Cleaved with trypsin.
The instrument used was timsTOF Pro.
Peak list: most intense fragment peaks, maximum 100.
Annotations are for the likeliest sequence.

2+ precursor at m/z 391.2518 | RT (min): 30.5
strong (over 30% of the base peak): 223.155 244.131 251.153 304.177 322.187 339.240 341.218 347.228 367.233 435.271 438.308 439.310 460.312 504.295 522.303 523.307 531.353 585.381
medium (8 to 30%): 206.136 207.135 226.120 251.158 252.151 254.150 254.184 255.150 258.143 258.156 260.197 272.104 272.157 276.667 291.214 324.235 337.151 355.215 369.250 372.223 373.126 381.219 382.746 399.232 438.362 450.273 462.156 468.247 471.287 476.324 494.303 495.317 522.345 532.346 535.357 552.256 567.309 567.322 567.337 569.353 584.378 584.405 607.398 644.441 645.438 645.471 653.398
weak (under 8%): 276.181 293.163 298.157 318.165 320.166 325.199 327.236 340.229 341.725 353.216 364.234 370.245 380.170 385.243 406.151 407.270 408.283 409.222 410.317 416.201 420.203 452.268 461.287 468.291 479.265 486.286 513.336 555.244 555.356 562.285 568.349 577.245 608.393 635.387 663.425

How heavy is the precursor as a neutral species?
The expression (m/z − 1.00728) × 2 evaluates to 780.489 Da.

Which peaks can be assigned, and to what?
223.16 a2 | 251.15 b2 | 260.20 y2 | 304.18 b3-H2O | 322.19 b3 | 347.23 y3 | 385.24 int. LAIS | 435.27 b4 | 460.31 y4 | 504.30 b5-H2O | 513.34 y5-H2O | 522.30 b5 | 531.35 y5 | 635.39 b6 | 644.44 y6

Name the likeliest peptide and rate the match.
HLAISLK (prob. 99%)

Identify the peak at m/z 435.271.
At m/z 435.271 the ion is b4, which denotes the first 4 residues (HLAI), charge 1+.

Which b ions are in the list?
b2, b3, b4, b5 and b6.

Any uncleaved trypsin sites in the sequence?
Count: 0.

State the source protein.
Dipeptidyl-peptidase (GKD17_04620, A0A858XJG4), residues 257 to 263; the same sequence is also encoded elsewhere (other genes: 5).